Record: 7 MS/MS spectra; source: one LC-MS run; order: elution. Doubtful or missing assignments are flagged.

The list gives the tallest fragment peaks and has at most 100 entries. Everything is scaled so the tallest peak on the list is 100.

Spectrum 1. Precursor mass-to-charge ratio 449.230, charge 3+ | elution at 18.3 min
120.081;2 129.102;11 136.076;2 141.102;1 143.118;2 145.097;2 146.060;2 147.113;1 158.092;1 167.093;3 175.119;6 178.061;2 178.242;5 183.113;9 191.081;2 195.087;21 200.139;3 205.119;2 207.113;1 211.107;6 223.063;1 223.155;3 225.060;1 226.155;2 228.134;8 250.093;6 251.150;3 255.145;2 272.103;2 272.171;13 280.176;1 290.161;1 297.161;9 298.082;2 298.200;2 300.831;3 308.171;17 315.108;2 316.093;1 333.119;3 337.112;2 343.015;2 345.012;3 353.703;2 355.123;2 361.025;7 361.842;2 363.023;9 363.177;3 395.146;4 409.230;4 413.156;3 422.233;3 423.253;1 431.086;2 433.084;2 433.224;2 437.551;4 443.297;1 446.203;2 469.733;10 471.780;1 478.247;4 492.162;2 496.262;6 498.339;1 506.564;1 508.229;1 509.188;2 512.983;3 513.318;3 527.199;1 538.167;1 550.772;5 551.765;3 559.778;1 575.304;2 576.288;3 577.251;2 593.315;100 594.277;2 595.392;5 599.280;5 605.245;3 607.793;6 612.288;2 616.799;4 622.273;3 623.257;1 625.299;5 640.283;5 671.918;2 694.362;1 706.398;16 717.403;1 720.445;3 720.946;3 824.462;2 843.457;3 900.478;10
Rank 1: LNW[Dioxidation]GHIPSHPR (confidence 0.90)
Order taken from the database: none
Ion assignments:
| m/z | ion |
|---|---|
| 175.119 | y1 |
| 272.171 | y2 |
| 409.230 | y3 |
| 205.119 | y3^2+ |
| 496.262 | y4 |
| 593.315 | y5 |
| 297.161 | y5^2+ |
| 706.398 | y6 |
| 353.703 | y6^2+ |
| 843.457 | y7 |
| 422.233 | y7^2+ |
| 900.478 | y8 |
| 300.831 | y8^3+ |
| 559.778 | y9^2+ |
| 616.799 | y10^2+ |
| 228.134 | b2 |
| 446.203 | b3 |
| 640.283 | b5 |
| 158.092 | y1-NH3 |
| 255.145 | y2-NH3 |
| 478.247 | y4-H2O |
| 575.304 | y5-H2O |
| 576.288 | y5-NH3 |
| 550.772 | y9-H2O^2+ |
| 607.793 | y10-H2O^2+ |
| 211.107 | b2-NH3 |
| 622.273 | b5-H2O |
| 623.257 | b5-NH3 |
| 200.139 | a2 |
| 612.288 | a5 |
| 167.093 | internal GH-CO |
| 195.087 | internal GH |
| 223.155 | internal HI-CO |
| 251.150 | internal HI |
| 308.171 | internal GHI |
| 333.119 | internal NW[Dioxidation] |
| 413.156 | internal W[Dioxidation]GH |
| 527.199 | internal NW[Dioxidation]GH |

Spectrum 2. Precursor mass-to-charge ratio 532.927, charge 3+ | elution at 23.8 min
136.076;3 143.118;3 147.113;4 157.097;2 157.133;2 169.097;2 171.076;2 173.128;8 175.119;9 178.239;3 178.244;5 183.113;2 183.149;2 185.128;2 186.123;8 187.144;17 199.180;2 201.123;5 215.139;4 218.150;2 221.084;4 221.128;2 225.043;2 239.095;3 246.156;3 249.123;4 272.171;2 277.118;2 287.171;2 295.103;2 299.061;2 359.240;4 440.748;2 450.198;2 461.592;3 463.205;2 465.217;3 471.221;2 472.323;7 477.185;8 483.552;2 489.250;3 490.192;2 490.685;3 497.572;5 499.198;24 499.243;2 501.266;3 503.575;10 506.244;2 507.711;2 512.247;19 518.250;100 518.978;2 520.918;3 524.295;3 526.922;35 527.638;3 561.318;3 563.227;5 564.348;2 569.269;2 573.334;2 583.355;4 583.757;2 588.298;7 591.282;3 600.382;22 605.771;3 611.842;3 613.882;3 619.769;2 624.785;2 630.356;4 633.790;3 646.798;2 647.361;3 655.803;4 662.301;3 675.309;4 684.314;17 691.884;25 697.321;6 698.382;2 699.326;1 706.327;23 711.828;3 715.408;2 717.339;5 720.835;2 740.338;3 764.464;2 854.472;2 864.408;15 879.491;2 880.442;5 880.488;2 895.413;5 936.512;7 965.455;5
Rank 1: GKTEQQTADQLLAR with a calcium ion in place of two protons (+37.947 Da) (unlocalised) (confidence 0.90)
Ion assignments:
| m/z | ion |
|---|---|
| 175.119 | y1 |
| 246.156 | y2 |
| 359.240 | y3 |
| 472.323 | y4 |
| 600.382 | y5 |
| 715.408 | y6 |
| 655.803 | y11^2+ |
| 706.327 | y12^2+ |
| 471.221 | y12^3+ |
| 186.123 | b2 |
| 287.171 | b3 |
| 499.198 | b9^2+ |
| 563.227 | b10^2+ |
| 619.769 | b11^2+ |
| 711.828 | b13^2+ |
| 583.355 | y5-NH3 |
| 698.382 | y6-NH3 |
| 646.798 | y11-H2O^2+ |
| 697.321 | y12-H2O^2+ |
| 169.097 | b2-NH3 |
| 490.192 | b9-H2O^2+ |
| 490.685 | b9-NH3^2+ |
| 526.922 | precursor-H2O^3+ |

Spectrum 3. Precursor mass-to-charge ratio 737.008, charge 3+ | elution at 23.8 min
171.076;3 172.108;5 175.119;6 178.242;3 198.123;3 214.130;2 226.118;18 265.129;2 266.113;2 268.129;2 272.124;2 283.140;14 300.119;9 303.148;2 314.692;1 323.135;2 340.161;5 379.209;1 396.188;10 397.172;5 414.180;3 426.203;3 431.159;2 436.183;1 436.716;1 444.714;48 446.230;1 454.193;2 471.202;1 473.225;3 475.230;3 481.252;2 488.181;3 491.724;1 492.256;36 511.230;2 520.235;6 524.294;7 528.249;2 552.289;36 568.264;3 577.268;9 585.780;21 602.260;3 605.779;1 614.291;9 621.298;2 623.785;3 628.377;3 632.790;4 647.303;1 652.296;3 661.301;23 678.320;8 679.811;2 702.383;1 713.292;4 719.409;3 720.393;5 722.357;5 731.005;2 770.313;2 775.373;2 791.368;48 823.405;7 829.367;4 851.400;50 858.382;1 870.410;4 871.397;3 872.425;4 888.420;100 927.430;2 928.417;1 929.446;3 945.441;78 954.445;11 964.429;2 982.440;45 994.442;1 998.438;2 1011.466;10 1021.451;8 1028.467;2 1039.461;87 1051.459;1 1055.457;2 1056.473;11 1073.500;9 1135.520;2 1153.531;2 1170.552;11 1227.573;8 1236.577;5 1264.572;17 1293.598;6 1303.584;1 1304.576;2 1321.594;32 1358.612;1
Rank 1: RGPP[Oxidation]GAP[Oxidation]GEMGPQGPP[Oxidation]GEP[Oxidation]GFR (confidence 0.70)
Ion assignments:
| m/z | ion |
|---|---|
| 175.119 | y1 |
| 379.209 | y3 |
| 492.256 | y4 |
| 621.298 | y5 |
| 678.320 | y6 |
| 791.368 | y7 |
| 396.188 | y7^2+ |
| 888.420 | y8 |
| 444.714 | y8^2+ |
| 945.441 | y9 |
| 473.225 | y9^2+ |
| 1073.500 | y10 |
| 1170.552 | y11 |
| 585.780 | y11^2+ |
| 1227.573 | y12 |
| 614.291 | y12^2+ |
| 1358.612 | y13 |
| 679.811 | y13^2+ |
| 829.367 | y16^2+ |
| 998.438 | y20^2+ |
| 214.130 | b2 |
| 481.252 | b5 |
| 552.289 | b6 |
| 722.357 | b8 |
| 851.400 | b9 |
| 426.203 | b9^2+ |
| 982.440 | b10 |
| 491.724 | b10^2+ |
| 1039.461 | b11 |
| 520.235 | b11^2+ |
| 1264.572 | b13 |
| 632.790 | b13^2+ |
| 1321.594 | b14 |
| 661.301 | b14^2+ |
| 475.230 | y4-NH3 |
| 870.410 | y8-H2O |
| 871.397 | y8-NH3 |
| 927.430 | y9-H2O |
| 928.417 | y9-NH3 |
| 1056.473 | y10-NH3 |
| 528.249 | y10-H2O^2+ |
| 1153.531 | y11-NH3 |
| 577.268 | y11-NH3^2+ |
| 605.779 | y12-NH3^2+ |
| 964.429 | b10-H2O |
| 1021.451 | b11-H2O |
| 511.230 | b11-H2O^2+ |
| 623.785 | b13-H2O^2+ |
| 1303.584 | b14-H2O |
| 1304.576 | b14-NH3 |
| 652.296 | b14-H2O^2+ |
| 524.294 | a6 |
| 823.405 | a9 |
| 954.445 | a10 |
| 1011.466 | a11 |
| 1236.577 | a13 |
| 1293.598 | a14 |
| 731.005 | precursor-H2O^3+ |
| 171.076 | internal P[Oxidation]G |
| 198.123 | internal PQ-CO |
| 226.118 | internal PQ |
| 268.129 | internal GPP[Oxidation] |
| 283.140 | internal GPQ |
| 300.119 | internal P[Oxidation]GE |
| 340.161 | internal GPQG |
| 397.172 | internal PP[Oxidation]GE |
| 414.180 | internal MGPQ |
| 431.159 | internal P[Oxidation]GEM |
| 488.181 | internal P[Oxidation]GEMG |

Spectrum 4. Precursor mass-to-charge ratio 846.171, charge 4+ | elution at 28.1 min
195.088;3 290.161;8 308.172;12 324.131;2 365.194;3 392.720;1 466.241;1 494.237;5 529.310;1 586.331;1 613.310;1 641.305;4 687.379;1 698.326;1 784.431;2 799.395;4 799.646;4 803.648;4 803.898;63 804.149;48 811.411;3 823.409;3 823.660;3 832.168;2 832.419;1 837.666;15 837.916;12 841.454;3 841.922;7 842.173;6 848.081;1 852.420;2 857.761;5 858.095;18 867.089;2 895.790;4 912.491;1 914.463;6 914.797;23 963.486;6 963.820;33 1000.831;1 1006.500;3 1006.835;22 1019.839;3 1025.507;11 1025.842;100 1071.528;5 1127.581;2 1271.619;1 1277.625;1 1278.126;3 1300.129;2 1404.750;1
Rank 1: GLHGEFGLP[Oxidation]GPAGPRGERGPP[Oxidation]GESGAAGPTGPIGSR (confidence 0.30)
Ion assignments:
| m/z | ion |
|---|---|
| 529.310 | y5 |
| 586.331 | y6 |
| 687.379 | y7 |
| 784.431 | y8 |
| 392.720 | y8^2+ |
| 841.454 | y9 |
| 912.491 | y10 |
| 1127.581 | y13 |
| 857.761 | y28^3+ |
| 914.463 | y30^3+ |
| 963.486 | y31^3+ |
| 1006.500 | y32^3+ |
| 1025.507 | y33^3+ |
| 803.648 | y34^4+ |
| 308.172 | b3 |
| 365.194 | b4 |
| 494.237 | b5 |
| 641.305 | b6 |
| 698.326 | b7 |
| 811.411 | b8 |
| 823.409 | b17^2+ |
| 1277.625 | y28-NH3^2+ |
| 290.161 | b3-H2O |
| 466.241 | a5 |
| 613.310 | a6 |
| 841.922 | precursor-NH3^4+ |
| 842.173 | precursor-NH3^4+ M+1 |
| 1278.126 | y28-NH3^2+ M+1 |

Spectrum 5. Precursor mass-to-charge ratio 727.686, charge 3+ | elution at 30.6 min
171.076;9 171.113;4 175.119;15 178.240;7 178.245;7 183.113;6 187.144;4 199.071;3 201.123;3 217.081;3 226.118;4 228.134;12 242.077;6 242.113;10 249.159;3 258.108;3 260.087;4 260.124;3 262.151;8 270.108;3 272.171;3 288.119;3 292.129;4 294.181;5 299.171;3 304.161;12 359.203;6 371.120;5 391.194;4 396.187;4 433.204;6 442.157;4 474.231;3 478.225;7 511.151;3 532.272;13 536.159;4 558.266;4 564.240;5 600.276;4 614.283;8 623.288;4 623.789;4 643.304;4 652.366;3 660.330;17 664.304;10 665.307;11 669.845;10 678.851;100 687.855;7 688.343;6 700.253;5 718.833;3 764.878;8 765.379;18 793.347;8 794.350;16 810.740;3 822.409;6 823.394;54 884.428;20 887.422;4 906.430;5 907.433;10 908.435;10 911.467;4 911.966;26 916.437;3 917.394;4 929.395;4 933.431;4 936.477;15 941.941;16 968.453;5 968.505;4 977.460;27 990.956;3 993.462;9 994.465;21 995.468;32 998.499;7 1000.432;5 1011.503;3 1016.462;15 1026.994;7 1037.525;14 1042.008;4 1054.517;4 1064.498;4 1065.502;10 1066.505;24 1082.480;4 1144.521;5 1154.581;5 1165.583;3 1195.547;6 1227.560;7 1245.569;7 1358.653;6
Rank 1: GAVADTRDTEQTLYQVQ[Deamidated]ER (confidence 0.98)
Order taken from the database: G1-A2, T6-T9
Ion assignments:
| m/z | ion |
|---|---|
| 175.119 | y1 |
| 304.161 | y2 |
| 433.204 | y3 |
| 532.272 | y4 |
| 660.330 | y5 |
| 823.394 | y6 |
| 936.477 | y7 |
| 1037.525 | y8 |
| 1165.583 | y9 |
| 884.428 | y14^2+ |
| 941.941 | y15^2+ |
| 977.460 | y16^2+ |
| 1026.994 | y17^2+ |
| 228.134 | b3 |
| 299.171 | b4 |
| 887.422 | b9 |
| 1016.462 | b10 |
| 1144.521 | b11 |
| 1245.569 | b12 |
| 623.288 | b12^2+ |
| 1358.653 | b13 |
| 643.304 | y5-NH3 |
| 933.431 | y15-NH3^2+ |
| 968.453 | y16-H2O^2+ |
| 396.187 | b5-H2O |
| 1227.560 | b12-H2O |
| 614.283 | b12-H2O^2+ |
| 270.108 | internal ADT-H2O |
| 288.119 | internal ADT |
| 391.194 | internal YQV |
| 474.231 | internal TRDT |
| 623.789 | b12^2+ M+1 |

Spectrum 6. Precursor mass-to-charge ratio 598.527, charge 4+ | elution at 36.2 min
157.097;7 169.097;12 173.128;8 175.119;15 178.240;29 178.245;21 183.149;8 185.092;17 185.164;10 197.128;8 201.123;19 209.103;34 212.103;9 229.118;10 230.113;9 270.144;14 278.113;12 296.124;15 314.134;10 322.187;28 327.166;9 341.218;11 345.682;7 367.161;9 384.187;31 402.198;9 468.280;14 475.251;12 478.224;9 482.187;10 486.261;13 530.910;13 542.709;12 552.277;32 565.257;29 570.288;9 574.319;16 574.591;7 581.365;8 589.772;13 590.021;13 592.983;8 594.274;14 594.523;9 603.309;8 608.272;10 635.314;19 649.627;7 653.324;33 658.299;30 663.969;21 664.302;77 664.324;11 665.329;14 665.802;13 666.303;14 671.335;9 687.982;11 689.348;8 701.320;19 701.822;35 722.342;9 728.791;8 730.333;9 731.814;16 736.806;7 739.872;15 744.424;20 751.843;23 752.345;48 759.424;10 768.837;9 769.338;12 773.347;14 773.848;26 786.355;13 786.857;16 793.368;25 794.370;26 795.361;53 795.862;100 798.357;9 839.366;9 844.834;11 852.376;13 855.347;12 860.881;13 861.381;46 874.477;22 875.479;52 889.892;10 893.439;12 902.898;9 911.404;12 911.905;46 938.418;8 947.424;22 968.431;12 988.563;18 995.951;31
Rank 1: no peptide assigned

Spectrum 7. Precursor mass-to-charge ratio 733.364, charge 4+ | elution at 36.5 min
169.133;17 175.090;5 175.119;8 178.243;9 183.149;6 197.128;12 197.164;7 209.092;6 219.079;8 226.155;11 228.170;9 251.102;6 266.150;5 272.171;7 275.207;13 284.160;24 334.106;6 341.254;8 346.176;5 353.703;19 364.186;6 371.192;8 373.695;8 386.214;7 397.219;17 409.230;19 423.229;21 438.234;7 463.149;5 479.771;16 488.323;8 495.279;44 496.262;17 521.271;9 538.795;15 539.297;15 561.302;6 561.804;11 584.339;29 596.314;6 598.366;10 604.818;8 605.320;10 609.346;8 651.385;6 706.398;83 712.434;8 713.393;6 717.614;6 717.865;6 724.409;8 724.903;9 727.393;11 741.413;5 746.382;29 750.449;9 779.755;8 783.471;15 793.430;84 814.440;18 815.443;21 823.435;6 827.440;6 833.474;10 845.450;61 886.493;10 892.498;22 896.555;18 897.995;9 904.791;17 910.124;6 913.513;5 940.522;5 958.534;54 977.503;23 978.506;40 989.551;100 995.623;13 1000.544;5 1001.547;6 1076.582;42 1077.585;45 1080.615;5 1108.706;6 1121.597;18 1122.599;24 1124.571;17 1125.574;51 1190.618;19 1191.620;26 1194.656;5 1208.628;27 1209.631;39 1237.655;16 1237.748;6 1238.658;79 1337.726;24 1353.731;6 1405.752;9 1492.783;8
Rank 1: AM[Oxidation]DEMN[Deamidated]GKEIEGEEIEIVLAKPPDKK (confidence 0.80)
Ion assignments:
| m/z | ion |
|---|---|
| 275.207 | y2 |
| 584.339 | y5 |
| 712.434 | y6 |
| 783.471 | y7 |
| 896.555 | y8 |
| 995.623 | y9 |
| 1108.706 | y10 |
| 1237.748 | y11 |
| 833.474 | y15^2+ |
| 897.995 | y16^2+ |
| 741.413 | y20^3+ |
| 779.755 | y21^3+ |
| 823.435 | y22^3+ |
| 904.791 | y24^3+ |
| 219.079 | b2 |
| 334.106 | b3 |
| 463.149 | b4 |
| 284.160 | y5-NH3^2+ |

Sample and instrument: Origin (species): Homo sapiens. Sample conditions: material: post mortem brain cortex. Enzymatic digestion was performed using trypsin. These are HCD spectra acquired on Orbitrap Fusion Lumos.